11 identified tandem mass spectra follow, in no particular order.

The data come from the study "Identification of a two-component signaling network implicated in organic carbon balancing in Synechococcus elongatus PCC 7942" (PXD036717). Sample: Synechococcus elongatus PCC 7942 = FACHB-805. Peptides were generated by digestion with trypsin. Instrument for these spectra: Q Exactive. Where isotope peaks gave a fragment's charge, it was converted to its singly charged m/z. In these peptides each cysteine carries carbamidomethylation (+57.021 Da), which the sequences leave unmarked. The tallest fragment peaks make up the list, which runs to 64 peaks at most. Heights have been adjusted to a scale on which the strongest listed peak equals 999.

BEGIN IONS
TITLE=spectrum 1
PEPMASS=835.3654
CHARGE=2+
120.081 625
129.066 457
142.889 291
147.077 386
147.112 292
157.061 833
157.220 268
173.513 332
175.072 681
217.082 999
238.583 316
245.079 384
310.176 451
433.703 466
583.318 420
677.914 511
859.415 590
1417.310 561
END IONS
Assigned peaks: imm(F) 120.08 | a2+ 147.08 | y1+ 147.11 | b2-H2O+ 157.06 | b2+ 175.07 | int. SE 217.08 | int. ED 245.08 | y2+ 310.18 | y7+ 859.42
Best candidate: SSEDTGSFGVETYYK (high)
Calculated mass: 1668.7155 Da; Precursor error: +0.4 ppm; Share of listed intensity explained: 59%; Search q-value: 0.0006

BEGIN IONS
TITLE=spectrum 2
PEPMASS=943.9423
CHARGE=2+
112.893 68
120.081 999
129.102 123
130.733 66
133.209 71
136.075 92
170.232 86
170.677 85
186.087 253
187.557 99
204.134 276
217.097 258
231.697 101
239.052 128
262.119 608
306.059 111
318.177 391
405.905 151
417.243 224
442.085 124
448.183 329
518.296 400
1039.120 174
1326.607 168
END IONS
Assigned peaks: imm(F) 120.08 | y1-H2O+ 129.10 | imm(Y) 136.08 | int. NA 186.09 | y2+ 204.13 | b2+ 262.12 | y3+ 318.18 | y4+ 417.24 | b4+ 448.18 | y5+ 518.30 | y12+ 1326.61
Best candidate: FNADISYDENSITVNGK (high)
Calculated mass: 1885.8694 Da; Precursor error: +0.4 ppm; Share of listed intensity explained: 72%; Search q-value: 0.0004

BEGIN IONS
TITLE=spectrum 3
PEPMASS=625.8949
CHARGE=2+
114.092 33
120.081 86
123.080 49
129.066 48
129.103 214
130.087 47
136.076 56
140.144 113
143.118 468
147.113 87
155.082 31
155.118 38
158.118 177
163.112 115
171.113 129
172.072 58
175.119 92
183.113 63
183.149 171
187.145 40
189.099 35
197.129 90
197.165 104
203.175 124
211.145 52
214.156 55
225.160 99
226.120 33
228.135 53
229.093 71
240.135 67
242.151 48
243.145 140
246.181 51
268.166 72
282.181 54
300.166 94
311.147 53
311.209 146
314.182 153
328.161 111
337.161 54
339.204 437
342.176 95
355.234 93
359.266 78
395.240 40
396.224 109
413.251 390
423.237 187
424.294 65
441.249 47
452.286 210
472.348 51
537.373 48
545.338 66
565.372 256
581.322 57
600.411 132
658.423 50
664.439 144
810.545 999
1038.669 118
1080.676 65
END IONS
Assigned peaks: y1-H2O+ 129.10 | y1-NH3+ 130.09 | a2+ 143.12 | y1+ 147.11 | b2+ 171.11 | int. GGG 172.07 | b3+ 228.14 | int. IGA 242.15 | y2+ 246.18 | int. PIG 268.17 | a5+ 314.18 | int. PIGA 339.20 | b5+ 342.18 | int. IGAL 355.23 | y3+ 359.27 | a6+ 413.25 | b6-H2O+ 423.24 | b6+ 441.25 | int. PIGAL 452.29 | y4+ 472.35 | int. PIGALL 565.37 | y6+ 600.41 | y8+ 810.55 | y12+ 1080.68
Best candidate: GLGGGVPIGALLVK (very high)
Calculated mass: 1249.7758 Da; Precursor error: -0.4 ppm; Share of listed intensity explained: 58%; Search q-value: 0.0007

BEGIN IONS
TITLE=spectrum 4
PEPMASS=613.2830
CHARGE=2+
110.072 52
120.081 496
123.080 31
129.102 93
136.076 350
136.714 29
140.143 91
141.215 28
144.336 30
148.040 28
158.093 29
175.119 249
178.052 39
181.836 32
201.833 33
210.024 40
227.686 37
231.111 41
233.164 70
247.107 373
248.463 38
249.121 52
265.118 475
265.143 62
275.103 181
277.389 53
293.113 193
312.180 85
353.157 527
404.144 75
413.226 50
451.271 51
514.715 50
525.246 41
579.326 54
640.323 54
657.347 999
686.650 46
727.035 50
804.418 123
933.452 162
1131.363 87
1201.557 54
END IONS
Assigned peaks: imm(H) 110.07 | imm(F) 120.08 | imm(Y) 136.08 | y1-NH3+ 158.09 | y1+ 175.12 | int. FT-H2O 231.11 | int. FT 249.12 | a2+ 265.12 | b2-H2O+ 275.10 | b2+ 293.11 | y2+ 312.18 | b3-H2O+ 404.14 | y3+ 413.23 | y5-NH3+ 640.32 | y5+ 657.35 | y6+ 804.42 | y7+ 933.45
Best candidate: EYEFPFTHR (very high)
Calculated mass: 1224.5564 Da; Precursor error: -4.0 ppm; Share of listed intensity explained: 64%; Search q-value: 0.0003; From protein: Glycosyltransferase (Synpcc7942_0050, Q31S87); Species: Synechococcus elongatus

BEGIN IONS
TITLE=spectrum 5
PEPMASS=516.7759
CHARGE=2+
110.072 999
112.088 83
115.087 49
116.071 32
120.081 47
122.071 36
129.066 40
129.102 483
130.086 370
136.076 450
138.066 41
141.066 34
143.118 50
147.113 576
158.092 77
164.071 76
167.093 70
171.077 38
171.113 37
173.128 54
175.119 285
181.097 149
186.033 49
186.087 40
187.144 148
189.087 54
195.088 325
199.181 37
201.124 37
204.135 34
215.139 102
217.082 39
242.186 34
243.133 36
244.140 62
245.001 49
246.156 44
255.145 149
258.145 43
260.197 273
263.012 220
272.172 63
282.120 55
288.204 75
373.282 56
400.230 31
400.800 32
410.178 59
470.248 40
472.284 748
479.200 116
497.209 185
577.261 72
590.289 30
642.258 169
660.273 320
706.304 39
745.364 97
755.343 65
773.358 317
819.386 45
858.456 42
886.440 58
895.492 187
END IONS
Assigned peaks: imm(H) 110.07 | y1-H2O+ 129.10 | y1-NH3+ 130.09 | imm(Y) 136.08 | y1+ 147.11 | a2+ 167.09 | b2+ 195.09 | y2-H2O+ 242.19 | y2+ 260.20 | b3+ 282.12 | y3+ 373.28 | b4+ 410.18 | b5-H2O+ 479.20 | b5+ 497.21 | b6-H2O+ 642.26 | b6+ 660.27 | a7+ 745.36 | b7-H2O+ 755.34 | b7+ 773.36 | b8+ 886.44 | y8+ 895.49
Best candidate: HGSQSYLLK (very high)
Calculated mass: 1031.5400 Da; Precursor error: -2.7 ppm; Share of listed intensity explained: 60%; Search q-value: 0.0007; From protein: Transcriptional regulator, XRE family with cupin sensor domain (Synpcc7942_2038, Q31LK1); Species: Synechococcus elongatus

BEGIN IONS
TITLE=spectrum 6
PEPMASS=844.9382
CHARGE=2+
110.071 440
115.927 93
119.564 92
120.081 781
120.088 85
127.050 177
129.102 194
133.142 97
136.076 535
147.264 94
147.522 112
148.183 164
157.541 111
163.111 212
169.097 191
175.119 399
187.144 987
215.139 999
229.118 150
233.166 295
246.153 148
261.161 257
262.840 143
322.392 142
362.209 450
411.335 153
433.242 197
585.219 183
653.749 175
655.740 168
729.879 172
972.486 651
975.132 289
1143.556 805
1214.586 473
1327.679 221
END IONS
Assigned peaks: imm(H) 110.07 | imm(F) 120.08 | y1+ 175.12 | a2+ 187.14 | b2+ 215.14 | int. LF-CO 233.17 | int. LF 261.16 | b3+ 362.21 | y8+ 972.49 | y10+ 1143.56 | y11+ 1214.59 | y12+ 1327.68
Best candidate: TLFIAGNPEHSSFIR (high)
Calculated mass: 1687.8682 Da; Precursor error: -3.8 ppm; Share of listed intensity explained: 62%; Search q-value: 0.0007; From protein: Asparaginase (Synpcc7942_0166, Q31RX1); Species: Synechococcus elongatus

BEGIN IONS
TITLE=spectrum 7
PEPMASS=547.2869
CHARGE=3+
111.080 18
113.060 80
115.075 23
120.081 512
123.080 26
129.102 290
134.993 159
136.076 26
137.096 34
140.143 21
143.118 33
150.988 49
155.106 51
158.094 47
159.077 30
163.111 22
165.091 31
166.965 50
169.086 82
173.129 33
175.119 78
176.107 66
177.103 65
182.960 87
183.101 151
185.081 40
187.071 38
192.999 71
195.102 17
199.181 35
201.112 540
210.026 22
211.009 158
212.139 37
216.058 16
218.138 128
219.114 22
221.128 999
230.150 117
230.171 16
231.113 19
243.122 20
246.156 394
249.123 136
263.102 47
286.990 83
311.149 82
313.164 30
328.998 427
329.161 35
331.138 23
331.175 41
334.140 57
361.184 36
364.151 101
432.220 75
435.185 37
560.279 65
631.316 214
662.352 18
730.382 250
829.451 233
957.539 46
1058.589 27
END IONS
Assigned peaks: imm(F) 120.08 | y1-NH3+ 158.09 | int. DA-CO 159.08 | y1+ 175.12 | int. DA 187.07 | int. TK-H2O 212.14 | int. AF 219.11 | a2+ 221.13 | int. TK 230.15 | b2-H2O+ 231.11 | y2+ 246.16 | b2+ 249.12 | int. FD 263.10 | int. FDA 334.14 | y3+ 361.18 | b3+ 364.15 | y4+ 432.22 | b4+ 435.19 | y5+ 560.28 | y6+ 631.32 | y7+ 730.38 | y8+ 829.45 | y9+ 957.54 | y10+ 1058.59
Best candidate: TFDAFTKVVAQADAR (very high)
Calculated mass: 1638.8366 Da; Precursor error: +1.4 ppm; Share of listed intensity explained: 53%; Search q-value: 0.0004

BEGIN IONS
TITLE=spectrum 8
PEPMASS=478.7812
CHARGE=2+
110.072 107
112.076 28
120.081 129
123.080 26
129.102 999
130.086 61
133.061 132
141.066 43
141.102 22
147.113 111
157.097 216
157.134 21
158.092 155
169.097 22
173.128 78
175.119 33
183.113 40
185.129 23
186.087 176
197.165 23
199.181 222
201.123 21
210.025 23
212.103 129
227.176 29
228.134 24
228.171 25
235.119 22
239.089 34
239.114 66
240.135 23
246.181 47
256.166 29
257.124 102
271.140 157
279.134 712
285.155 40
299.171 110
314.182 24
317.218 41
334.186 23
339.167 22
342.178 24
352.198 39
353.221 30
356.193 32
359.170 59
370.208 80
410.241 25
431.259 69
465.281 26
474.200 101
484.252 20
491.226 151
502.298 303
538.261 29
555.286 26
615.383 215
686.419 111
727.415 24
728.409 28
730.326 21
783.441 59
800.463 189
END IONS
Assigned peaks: a2+ 129.10 | y1-NH3+ 130.09 | y1+ 147.11 | b2+ 157.10 | int. AL-CO 157.13 | int. NA-CO 158.09 | int. AL 185.13 | int. NA 186.09 | y2-H2O+ 228.17 | y2+ 246.18 | int. ALA 256.17 | int. ANA 257.12 | b3+ 271.14 | int. VNA 285.16 | int. NAL 299.17 | a4+ 314.18 | y3+ 317.22 | b4+ 342.18 | int. ANAV 356.19 | int. NALA 370.21 | y4+ 431.26 | y5+ 502.30 | y6+ 615.38 | y7+ 686.42 | y8-NH3+ 783.44 | y8+ 800.46
Best candidate: GVNALANAVK (very high)
Calculated mass: 955.5451 Da; Precursor error: +2.9 ppm; Share of listed intensity explained: 57%; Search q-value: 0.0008; From protein: Chaperonin GroEL 2 (groEL2, Q5N3T6); Species: Synechococcus sp.

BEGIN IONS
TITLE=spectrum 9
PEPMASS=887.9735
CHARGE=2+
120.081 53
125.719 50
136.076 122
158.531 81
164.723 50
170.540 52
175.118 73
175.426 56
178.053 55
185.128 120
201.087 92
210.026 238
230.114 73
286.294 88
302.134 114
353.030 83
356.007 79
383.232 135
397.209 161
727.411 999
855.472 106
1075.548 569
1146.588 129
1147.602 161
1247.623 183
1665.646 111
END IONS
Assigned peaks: imm(Y) 136.08 | y1+ 175.12 | b2+ 185.13 | int. AE 201.09 | int. TAG 230.11 | int. AET 302.13 | b4-H2O+ 397.21 | y7+ 727.41 | y8+ 855.47 | y10+ 1075.55 | y11+ 1146.59 | y12+ 1247.62
Best candidate: LAETLTAGYQPPTASVR (high)
Calculated mass: 1773.9261 Da; Precursor error: +3.6 ppm; Share of listed intensity explained: 68%; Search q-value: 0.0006; From protein: Uncharacterized protein (Synpcc7942_1890, Q31LZ9); Species: Synechococcus elongatus

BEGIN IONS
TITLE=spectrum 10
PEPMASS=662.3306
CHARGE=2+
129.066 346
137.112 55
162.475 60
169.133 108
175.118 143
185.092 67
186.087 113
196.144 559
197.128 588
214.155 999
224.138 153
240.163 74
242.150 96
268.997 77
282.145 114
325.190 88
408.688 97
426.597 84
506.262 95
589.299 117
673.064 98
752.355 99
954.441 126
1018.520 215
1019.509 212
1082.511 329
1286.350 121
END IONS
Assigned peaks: int. GA 129.07 | y1+ 175.12 | a2+ 214.16 | b2-H2O+ 224.14 | b2+ 242.15 | b3-NH3+ 282.15 | y4+ 506.26 | y11-H2O++ 589.30 | y6+ 752.36 | y8+ 954.44 | y10+ 1082.51
Best candidate: QIGATTVM(+15.99)TTER (high)
Calculated mass: 1322.6500 Da; Precursor error: -2.5 ppm; Share of listed intensity explained: 50%; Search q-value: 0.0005; From protein: Circadian clock oscillator protein KaiC (kaiC, Q79PF4); Species: Synechococcus elongatus

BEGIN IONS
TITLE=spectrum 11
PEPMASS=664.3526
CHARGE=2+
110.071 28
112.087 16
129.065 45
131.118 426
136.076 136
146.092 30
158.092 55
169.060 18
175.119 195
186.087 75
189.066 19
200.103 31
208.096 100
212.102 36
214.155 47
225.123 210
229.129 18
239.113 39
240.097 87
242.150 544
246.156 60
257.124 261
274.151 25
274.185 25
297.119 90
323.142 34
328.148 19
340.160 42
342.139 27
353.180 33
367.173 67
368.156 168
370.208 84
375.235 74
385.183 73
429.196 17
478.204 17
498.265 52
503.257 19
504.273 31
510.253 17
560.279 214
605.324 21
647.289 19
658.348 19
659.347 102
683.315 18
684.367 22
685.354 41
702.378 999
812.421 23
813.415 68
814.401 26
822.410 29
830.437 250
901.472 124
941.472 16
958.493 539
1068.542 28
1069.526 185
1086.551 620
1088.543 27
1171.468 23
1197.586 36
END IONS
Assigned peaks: imm(R-NH3) 112.09 | int. GA 129.07 | y1-NH3+ 158.09 | y1+ 175.12 | int. QG 186.09 | int. AQ 200.10 | a2+ 214.16 | b2-NH3+ 225.12 | int. QQ-CO 229.13 | b2+ 242.15 | int. QQ 257.12 | y2+ 274.19 | int. PTE 328.15 | b3-NH3+ 353.18 | b3+ 370.21 | y3+ 375.24 | int. QQGA 385.18 | int. PTET 429.20 | b5+ 498.27 | y4+ 504.27 | y5+ 605.32 | y6-H2O+ 684.37 | y6-NH3+ 685.35 | y6+ 702.38 | y7-H2O+ 812.42 | y7-NH3+ 813.42 | y7+ 830.44 | y8+ 901.47 | y9-NH3+ 941.47 | y9+ 958.49 | y10-H2O+ 1068.54 | y10-NH3+ 1069.53 | y10+ 1086.55 | y11-NH3+ 1197.59
Best candidate: LQQGAQPTETVR (very high)
Calculated mass: 1326.6892 Da; Precursor error: +1.1 ppm; Share of listed intensity explained: 71%; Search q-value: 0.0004; From protein: Small ribosomal subunit protein bS16 (rpsP, Q31MB7); Species: Synechococcus elongatus